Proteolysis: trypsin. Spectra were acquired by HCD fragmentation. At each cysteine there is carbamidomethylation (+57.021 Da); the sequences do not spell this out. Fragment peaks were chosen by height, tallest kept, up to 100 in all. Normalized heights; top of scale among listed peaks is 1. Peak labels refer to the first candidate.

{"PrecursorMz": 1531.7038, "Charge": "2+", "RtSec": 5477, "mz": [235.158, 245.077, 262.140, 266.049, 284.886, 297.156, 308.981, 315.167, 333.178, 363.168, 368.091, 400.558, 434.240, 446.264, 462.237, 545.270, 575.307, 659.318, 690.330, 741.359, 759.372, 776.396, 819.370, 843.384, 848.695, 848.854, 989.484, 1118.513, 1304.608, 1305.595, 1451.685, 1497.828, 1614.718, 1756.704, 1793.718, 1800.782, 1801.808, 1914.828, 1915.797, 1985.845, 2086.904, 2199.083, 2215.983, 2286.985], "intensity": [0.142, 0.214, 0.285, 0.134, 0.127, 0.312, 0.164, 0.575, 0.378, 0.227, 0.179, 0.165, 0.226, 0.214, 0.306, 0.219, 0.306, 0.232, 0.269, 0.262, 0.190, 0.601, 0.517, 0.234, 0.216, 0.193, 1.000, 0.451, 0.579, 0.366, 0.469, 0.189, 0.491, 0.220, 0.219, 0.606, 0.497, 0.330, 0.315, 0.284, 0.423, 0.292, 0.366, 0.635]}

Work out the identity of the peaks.
245.08 → internal ED
262.14 → y2
297.16 → b3-H2O
315.17 → b3
333.18 → y3
363.17 → internal FTN
434.24 → a4
446.26 → y4
462.24 → b4
545.27 → b5-H2O
575.31 → y5
659.32 → b6-H2O
690.33 → y6
759.37 → b7-NH3
776.40 → b7
819.37 → y7
989.48 → y9
1118.51 → y10
1304.61 → y11
1451.69 → y12
1614.72 → y13
1800.78 → y15
1914.83 → y16
1985.85 → y17
2086.90 → y18
2215.98 → y19
2286.99 → y20

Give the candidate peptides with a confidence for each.
NSIFTNVAETANGEYFWEGLEDEIADK, 99%